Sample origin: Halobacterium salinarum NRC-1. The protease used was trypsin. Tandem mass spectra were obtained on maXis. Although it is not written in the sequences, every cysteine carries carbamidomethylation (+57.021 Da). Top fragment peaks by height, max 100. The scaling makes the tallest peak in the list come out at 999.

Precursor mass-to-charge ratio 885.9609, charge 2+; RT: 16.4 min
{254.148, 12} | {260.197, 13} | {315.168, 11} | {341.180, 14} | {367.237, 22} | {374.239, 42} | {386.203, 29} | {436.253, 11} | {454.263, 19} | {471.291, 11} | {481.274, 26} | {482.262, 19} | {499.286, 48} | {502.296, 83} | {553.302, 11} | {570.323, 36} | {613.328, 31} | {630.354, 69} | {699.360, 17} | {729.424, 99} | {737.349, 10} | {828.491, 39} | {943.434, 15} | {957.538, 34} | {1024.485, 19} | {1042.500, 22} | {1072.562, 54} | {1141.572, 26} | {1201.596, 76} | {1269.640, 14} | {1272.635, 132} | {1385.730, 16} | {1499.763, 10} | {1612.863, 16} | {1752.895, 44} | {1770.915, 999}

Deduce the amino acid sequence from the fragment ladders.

From precursor m/z 885.9609 and charge 2+, the neutral mass comes to 1769.907 Da.

y series, reading in from the C-terminus, initial value water plus a proton (19.018):
y2 260.197: +241.179 = possibly K + L/I (order not shown)
y3 374.239: +114.042 = N
y(n) 502.296: +128.057 = possibly Q, or A + G (order not shown)
y(n) 630.354: +128.058 = Q
y(n) 729.424: +99.070 = V
y(n) 828.491: +99.067 = V
y(n) 957.538: +129.047 = E
y(n) 1072.562: +115.024 = D
y(n) 1201.596: +129.034 = E
y(n) 1272.635: +71.039 = A
y(n) 1385.730: +113.095 = L/I
y(n) 1499.763: +114.033 = N
y(n) 1612.863: +113.100 = L/I
Gap between the last y ion and the whole peptide (MH+): 158.05 = possibly A + S, or G + T (order not shown)

b series, N-terminal residue first, counted from a proton (1.007):
b(n) 386.203: +385.196 = an unread stretch
b(n) 499.286: +113.083 = L/I
b(n) 570.323: +71.037 = A
b(n) 699.360: +129.037 = E
b(n) 943.434: +244.074 = possibly D + E, or M(+15.99) + P (order not shown)
b(n) 1042.500: +99.066 = V
b(n) 1141.572: +99.072 = V
b(n) 1269.640: +128.068 = Q

Reading, N- to C-terminus: <gap 158.05>LNLAEDEVVQ<gap 128.057>N<gap 241.179> (unresolved stretches are given as masses). I and L are not distinguished.

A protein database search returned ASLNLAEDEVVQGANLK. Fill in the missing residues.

AS weighs 158.069, for the gap of 158.05.
GA weighs 128.059, for the gap of 128.057.
LK weighs 241.179, for the gap of 241.179.
The whole peptide comes to 1769.916 Da, against 1769.907 measured.

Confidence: 0.99
Fragment assignments: b3-H2O at 254.148; y2 at 260.197; int SLN at 315.168; y3 at 374.239; b4 at 386.203; a5 at 471.291; b5-H2O at 481.274; b5-NH3 at 482.262; b5 at 499.286; y5 at 502.296; b6-NH3 at 553.302; b6 at 570.323; y6-NH3 at 613.328; y6 at 630.354; b7 at 699.360; y7 at 729.424; y8 at 828.491; b9 at 943.434; y9 at 957.538; b10-H2O at 1024.485; b10 at 1042.500; y10 at 1072.562; b11 at 1141.572; y11 at 1201.596; b12 at 1269.640; y12 at 1272.635; y13 at 1385.730; y14 at 1499.763; y15 at 1612.863; parent at 1770.915